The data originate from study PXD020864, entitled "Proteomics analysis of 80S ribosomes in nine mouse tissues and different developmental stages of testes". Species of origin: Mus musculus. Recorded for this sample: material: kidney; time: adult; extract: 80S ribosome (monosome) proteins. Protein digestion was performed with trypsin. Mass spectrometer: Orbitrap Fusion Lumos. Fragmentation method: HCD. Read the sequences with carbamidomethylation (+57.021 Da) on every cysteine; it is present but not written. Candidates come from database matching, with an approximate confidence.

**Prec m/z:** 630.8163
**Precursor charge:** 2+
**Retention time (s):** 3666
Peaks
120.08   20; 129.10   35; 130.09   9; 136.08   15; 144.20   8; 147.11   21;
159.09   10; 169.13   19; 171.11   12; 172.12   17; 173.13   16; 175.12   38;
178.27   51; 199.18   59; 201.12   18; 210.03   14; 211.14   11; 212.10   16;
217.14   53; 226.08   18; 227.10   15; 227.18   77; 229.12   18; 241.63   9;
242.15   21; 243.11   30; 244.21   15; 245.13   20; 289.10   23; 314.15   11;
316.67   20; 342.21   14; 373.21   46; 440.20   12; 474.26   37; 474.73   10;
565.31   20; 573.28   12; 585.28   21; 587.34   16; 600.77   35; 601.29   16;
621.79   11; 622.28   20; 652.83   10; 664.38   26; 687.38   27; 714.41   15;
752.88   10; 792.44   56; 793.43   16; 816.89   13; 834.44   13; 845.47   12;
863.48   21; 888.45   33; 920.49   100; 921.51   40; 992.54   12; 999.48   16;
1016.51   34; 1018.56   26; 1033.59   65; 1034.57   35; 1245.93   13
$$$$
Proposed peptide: MLQDWITPEK, 99%
Elemental formula: C57H89N13O17S | Theoretical neutral mass: 1259.6220 Da | Error: -3.1 ppm | Intensity explained: 22% | Bonds covered: 6 of 9 | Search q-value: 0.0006 | Protein match: Glutamyl aminopeptidase (Enpep, P16406) | Precursor neutral mass: 1259.618 Da
Annotated peaks:
* 147.11 = y1 +K
* 373.21 = y3 +PE
* 474.26 = y4 +T
* 587.34 = y5 +I
* 1016.51 = y8 +QDW
* 565.31 = y9^2+ +L
* 245.13 = b2 +ML
* 888.45 = b7
* 129.10 = y1-H2O
* 130.09 = y1-NH3
* 999.48 = y8-NH3
* 217.14 = a2
* 159.09 = imm W
Probably co-isolated: LLLGAGAVAYGVR [z=2] - y1 175.12, b2 227.18, y6 664.38, y8 792.44, y10 920.49, y11 1033.59